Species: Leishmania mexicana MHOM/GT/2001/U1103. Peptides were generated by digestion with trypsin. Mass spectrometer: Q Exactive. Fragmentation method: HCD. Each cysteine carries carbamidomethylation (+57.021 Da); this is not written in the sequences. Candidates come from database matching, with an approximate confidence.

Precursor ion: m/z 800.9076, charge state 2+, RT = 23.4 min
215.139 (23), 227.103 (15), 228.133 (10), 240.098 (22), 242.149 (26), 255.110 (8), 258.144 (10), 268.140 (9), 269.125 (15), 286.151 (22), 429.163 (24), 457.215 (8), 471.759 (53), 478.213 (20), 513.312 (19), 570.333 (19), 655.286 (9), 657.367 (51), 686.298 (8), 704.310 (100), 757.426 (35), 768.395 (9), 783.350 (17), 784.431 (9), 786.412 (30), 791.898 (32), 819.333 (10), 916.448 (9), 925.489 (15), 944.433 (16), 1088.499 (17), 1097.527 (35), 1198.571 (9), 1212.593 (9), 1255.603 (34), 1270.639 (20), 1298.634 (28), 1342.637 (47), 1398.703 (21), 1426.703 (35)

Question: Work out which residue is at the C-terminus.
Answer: R, arginine.

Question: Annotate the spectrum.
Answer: b3+ (242.149) | internal LSG (258.144) | y2-NH3+ (286.151) | y8++ (471.759) | y4+ (513.312) | y5+ (570.333) | y6+ (657.367) | y7-H2O+ (768.395) | y7+ (786.412) | parent-H2O++ (791.898) | a10+ (916.448) | y8-NH3+ (925.489) | b10+ (944.433) | b12+ (1088.499) | y10-NH3+ (1097.527) | y11-NH3+ (1198.571) | y12-NH3+ (1255.603) | a14+ (1270.639) | b14+ (1298.634) | y13-NH3+ (1342.637) | a15+ (1398.703) | b15+ (1426.703)

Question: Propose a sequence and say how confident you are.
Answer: GALSGTGDRESGPLQR
Est. probability: 99%
Other possibilities: none found

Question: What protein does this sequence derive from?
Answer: Mitotubule-associated protein Gb4 (LMXM_26_1950, E9AYH5), residues 2441 to 2456.